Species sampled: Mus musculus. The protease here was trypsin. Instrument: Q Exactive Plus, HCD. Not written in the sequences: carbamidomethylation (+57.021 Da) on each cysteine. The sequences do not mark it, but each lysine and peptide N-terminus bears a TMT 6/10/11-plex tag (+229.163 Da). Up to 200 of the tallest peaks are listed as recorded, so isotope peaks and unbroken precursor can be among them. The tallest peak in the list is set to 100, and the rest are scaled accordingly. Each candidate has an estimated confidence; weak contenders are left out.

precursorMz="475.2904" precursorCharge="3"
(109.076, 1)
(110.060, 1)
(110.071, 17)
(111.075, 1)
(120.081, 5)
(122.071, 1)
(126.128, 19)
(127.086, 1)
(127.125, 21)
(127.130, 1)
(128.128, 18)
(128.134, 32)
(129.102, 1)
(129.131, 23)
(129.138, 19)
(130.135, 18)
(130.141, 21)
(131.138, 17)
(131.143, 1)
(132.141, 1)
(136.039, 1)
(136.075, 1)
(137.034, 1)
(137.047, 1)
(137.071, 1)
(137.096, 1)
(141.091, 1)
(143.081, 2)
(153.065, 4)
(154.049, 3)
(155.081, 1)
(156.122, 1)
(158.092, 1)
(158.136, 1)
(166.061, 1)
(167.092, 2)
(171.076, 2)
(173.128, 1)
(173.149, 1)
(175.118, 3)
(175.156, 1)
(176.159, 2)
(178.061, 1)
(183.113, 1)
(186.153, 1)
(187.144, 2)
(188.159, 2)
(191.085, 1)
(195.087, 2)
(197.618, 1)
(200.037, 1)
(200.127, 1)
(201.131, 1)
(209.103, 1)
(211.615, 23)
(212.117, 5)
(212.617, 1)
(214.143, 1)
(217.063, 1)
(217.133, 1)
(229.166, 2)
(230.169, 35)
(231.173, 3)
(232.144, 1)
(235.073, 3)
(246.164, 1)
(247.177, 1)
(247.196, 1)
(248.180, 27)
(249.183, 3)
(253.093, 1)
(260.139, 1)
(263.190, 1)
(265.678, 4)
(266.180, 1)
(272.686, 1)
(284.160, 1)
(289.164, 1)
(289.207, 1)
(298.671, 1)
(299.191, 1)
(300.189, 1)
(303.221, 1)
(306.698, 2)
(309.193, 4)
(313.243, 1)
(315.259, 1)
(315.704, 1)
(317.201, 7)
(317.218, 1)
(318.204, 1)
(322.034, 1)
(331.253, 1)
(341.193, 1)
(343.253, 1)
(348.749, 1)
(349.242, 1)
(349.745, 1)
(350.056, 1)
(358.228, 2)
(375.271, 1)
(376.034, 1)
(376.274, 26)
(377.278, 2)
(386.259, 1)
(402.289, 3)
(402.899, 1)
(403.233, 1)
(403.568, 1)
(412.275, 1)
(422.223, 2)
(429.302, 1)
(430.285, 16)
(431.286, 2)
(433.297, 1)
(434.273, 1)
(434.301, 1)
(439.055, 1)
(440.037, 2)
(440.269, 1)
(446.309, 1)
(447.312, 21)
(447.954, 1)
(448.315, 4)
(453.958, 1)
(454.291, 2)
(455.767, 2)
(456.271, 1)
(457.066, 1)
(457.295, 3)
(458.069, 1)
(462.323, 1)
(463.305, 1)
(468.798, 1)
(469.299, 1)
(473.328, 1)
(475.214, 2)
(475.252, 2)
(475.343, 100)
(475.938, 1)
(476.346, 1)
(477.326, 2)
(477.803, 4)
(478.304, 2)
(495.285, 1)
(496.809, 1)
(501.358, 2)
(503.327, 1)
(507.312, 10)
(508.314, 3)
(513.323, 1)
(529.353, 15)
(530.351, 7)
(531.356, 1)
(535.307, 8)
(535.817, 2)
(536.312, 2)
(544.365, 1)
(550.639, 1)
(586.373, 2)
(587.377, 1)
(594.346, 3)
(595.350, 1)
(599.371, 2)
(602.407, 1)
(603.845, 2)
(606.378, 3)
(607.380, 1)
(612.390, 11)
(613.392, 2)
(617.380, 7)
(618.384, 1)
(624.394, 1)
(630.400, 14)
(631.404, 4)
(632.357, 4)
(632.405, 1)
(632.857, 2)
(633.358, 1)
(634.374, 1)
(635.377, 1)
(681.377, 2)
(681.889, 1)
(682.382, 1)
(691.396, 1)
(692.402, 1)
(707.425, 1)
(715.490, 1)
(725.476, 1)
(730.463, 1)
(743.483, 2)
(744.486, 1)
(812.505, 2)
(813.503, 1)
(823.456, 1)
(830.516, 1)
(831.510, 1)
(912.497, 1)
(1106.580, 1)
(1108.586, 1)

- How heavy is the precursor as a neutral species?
  The calculation (m/z − 1.00728) × 3 returns 1422.849 Da.

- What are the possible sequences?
  #1 SIVTLSM[Oxidation]AK, 0.99

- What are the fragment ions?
  230.169 (tag ion), 128.134 (reporter ion), 376.274 (y1), 129.131 (reporter ion), 130.141 (reporter ion), 127.125 (reporter ion), 447.312 (y2), 126.128 (reporter ion), 129.138 (reporter ion), 128.128 (reporter ion), 130.135 (reporter ion), 131.138 (reporter ion), 430.285 (b2), 529.353 (b3), 630.400 (b4), 612.390 (b4-H2O), 530.351 (y3-CH4SO), 317.201 (b1), 617.380 (y4-CH4SO), 631.404 (b4 isotope), 309.193 (y4-CH4SO 2+), 448.315 (y2 isotope), 402.289 (a2), 594.346 (y3), 231.173 (tag ion isotope), 743.483 (b5), 613.392 (b4-H2O isotope), 377.278 (y1 isotope), 501.358 (a3), 431.286 (b2 isotope), 454.291 (precursor-CH4SO 3+ isotope), 812.505 (b6-H2O), 681.377 (y4), 725.476 (b5-H2O), 412.275 (b2-H2O), 618.384 (y4-CH4SO isotope), 813.503 (b6-H2O isotope), 127.130 (reporter ion), 453.958 (precursor-CH4SO 3+), 429.302 (y2-H2O), 602.407 (a4), 289.164 (y3-NH3 2+), 682.382 (y4 isotope), 632.405 (b4 2nd isotope), 318.204 (b1 isotope), 131.143 (reporter ion), 744.486 (b5 isotope), 289.207 (a1), 595.350 (y3 isotope), 830.516 (b6), 341.193 (y4 2+), 132.141 (reporter ion isotope), 531.356 (y3-CH4SO isotope), 715.490 (a5), 730.463 (y5-CH4SO), 831.510 (y6-CH4SO)

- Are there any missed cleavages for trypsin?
  None.

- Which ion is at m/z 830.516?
  The peak at m/z 830.516 is assigned to b6, which represents the first 6 residues (SIVTLS), charge 1+.

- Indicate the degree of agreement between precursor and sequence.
  The deviation from the calculated m/z of 475.2913 is -2.0 ppm.